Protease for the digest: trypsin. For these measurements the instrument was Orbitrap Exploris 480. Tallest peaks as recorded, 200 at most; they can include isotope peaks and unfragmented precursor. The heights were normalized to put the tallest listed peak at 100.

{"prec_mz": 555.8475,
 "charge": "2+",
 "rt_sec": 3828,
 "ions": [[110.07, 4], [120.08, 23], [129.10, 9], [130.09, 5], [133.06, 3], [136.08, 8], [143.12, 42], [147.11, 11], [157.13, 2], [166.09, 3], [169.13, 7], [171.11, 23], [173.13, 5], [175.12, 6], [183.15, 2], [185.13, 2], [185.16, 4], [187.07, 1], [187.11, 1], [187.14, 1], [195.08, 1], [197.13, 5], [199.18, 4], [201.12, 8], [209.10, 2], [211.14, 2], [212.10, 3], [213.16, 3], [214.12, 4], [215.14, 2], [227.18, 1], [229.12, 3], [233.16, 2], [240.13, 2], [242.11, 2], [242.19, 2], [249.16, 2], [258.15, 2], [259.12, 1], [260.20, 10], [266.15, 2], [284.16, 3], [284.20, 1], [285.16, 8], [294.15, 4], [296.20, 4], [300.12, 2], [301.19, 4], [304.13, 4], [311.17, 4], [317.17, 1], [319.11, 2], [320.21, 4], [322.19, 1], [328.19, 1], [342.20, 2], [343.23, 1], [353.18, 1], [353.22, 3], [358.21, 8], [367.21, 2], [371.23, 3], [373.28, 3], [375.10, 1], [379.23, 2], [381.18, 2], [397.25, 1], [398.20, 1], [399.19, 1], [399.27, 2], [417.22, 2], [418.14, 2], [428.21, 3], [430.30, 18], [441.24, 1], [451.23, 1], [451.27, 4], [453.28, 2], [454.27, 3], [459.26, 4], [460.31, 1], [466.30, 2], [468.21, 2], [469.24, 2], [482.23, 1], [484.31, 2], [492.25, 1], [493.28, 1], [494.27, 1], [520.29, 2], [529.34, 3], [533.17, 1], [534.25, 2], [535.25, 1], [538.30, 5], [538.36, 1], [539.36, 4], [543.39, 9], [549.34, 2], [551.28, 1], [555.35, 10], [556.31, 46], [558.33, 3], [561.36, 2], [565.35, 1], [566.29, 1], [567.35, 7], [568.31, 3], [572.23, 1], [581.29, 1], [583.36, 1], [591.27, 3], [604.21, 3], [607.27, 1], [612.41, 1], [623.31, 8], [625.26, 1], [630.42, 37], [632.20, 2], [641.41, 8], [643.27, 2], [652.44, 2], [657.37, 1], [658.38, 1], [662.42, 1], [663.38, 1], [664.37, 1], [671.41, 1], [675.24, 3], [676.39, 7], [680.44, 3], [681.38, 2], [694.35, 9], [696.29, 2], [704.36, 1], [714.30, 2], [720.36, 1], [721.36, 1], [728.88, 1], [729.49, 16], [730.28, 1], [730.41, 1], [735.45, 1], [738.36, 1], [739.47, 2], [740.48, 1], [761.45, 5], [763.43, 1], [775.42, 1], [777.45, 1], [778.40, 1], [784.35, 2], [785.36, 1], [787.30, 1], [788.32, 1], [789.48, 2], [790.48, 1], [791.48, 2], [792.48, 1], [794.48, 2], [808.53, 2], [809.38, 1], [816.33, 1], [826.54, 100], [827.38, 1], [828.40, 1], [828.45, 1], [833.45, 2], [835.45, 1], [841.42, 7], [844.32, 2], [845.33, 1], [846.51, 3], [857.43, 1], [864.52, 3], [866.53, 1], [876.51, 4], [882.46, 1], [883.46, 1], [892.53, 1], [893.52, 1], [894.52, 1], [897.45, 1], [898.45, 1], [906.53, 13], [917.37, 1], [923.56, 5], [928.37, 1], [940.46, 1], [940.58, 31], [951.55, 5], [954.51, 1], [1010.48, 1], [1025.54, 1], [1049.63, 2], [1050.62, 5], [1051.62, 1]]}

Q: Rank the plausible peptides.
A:
1. AVNPVSLGLLK: 99%

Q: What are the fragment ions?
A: 129.10 -> y1-18, 130.09 -> y1-17, 143.12 -> a2, 147.11 -> y1, 169.13 -> internal-PV-28, 171.11 -> b2, 173.13 -> internal-SL-28, 187.11 -> internal-VS, 197.13 -> internal-PV, 199.18 -> internal-LL-28, 201.12 -> internal-SL, 212.10 -> internal-NP, 214.12 -> internal-VN, 227.18 -> internal-LL, 240.13 -> internal-SLG-18, 242.19 -> y2-18, 258.15 -> internal-SLG, 260.20 -> y2, 266.15 -> internal-PVS-18, 284.16 -> internal-PVS, 284.20 -> internal-LGL, 285.16 -> b3, 311.17 -> internal-VNP, 371.23 -> internal-SLGL, 373.28 -> y3, 397.25 -> internal-PVSL, 398.20 -> internal-NPVS, 430.30 -> y4, 454.27 -> internal-PVSLG, 543.39 -> y5, 551.28 -> b6-17, 567.35 -> internal-PVSLGL, 568.31 -> b6, 612.41 -> y6-18, 630.42 -> y6, 663.38 -> b7-18, 664.37 -> b7-17, 729.49 -> y7, 808.53 -> y8-18, 826.54 -> y8, 923.56 -> y9-17, 940.58 -> y9

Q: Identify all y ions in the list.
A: y1, y2, y3, y4, y5, y6, y7, y8 and y9.

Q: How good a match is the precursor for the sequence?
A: Calculated m/z 555.8477 implies an error of -0.4 ppm.

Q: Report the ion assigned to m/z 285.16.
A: m/z 285.16 is due to b3, that is, the first 3 residues (AVN), charge 1+.

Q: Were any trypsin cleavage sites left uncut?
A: None were missed.